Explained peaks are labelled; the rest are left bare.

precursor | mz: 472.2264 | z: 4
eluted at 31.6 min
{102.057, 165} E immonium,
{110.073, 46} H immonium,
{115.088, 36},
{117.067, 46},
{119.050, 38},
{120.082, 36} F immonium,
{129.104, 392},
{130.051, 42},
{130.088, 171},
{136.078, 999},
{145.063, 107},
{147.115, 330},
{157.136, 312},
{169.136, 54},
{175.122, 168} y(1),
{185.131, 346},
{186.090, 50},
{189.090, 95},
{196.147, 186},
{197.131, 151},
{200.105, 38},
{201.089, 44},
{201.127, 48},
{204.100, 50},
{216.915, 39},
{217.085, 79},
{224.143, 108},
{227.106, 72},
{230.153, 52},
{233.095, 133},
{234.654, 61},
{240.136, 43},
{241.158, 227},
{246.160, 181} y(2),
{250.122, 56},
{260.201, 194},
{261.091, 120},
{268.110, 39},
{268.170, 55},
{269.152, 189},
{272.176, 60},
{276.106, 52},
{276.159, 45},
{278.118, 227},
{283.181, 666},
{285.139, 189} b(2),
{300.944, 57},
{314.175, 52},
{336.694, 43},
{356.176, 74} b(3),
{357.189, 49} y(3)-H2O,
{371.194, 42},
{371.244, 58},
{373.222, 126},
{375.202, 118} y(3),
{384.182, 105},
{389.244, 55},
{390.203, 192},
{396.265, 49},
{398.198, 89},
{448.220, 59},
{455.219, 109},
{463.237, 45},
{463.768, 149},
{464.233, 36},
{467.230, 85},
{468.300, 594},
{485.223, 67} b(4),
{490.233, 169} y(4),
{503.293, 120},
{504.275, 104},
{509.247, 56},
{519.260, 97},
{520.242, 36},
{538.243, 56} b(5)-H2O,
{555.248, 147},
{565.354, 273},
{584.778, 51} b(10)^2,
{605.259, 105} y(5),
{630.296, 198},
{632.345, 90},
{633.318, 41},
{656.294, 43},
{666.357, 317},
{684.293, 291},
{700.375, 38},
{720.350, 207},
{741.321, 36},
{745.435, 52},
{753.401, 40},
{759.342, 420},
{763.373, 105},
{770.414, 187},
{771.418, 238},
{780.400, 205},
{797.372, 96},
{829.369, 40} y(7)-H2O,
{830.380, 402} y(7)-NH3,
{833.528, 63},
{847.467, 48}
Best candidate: FHAEAEEKPELDDEAR 0.90
Mods: none; Elemental formula: C80H120N22O31; Precursor mass error: +14.6 ppm; Matched intensity: 14%; Organism: Carnobacterium maltaromaticum; Order taken from the database: F1-H2, A5-E10

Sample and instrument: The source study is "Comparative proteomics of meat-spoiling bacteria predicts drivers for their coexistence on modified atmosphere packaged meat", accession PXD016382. Recorded for this sample: material: bacterial cells; medium: meat simulation medium; time: exponential growth phase. Cleavage enzyme: trypsin. The measurements used Q Exactive HF-X as the mass spectrometer and HCD for fragmentation.